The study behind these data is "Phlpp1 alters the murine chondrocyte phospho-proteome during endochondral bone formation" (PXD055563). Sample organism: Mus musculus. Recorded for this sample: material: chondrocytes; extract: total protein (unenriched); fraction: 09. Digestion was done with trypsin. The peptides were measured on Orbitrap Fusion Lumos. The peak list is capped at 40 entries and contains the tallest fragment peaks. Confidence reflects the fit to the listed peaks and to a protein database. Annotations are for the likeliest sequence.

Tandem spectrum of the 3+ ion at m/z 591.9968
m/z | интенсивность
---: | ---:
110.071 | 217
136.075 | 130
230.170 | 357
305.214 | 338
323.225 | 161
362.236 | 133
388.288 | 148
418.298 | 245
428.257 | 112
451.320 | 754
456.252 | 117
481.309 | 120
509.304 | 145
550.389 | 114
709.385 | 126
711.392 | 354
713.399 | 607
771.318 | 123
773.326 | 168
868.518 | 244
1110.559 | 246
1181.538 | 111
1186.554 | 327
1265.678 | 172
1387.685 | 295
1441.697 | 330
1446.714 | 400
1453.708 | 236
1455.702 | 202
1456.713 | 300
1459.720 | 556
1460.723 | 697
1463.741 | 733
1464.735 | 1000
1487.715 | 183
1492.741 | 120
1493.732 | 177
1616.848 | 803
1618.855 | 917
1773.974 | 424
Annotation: nothing assigned
Best hit: unidentified
Precursor neutral mass: 1772.969 Da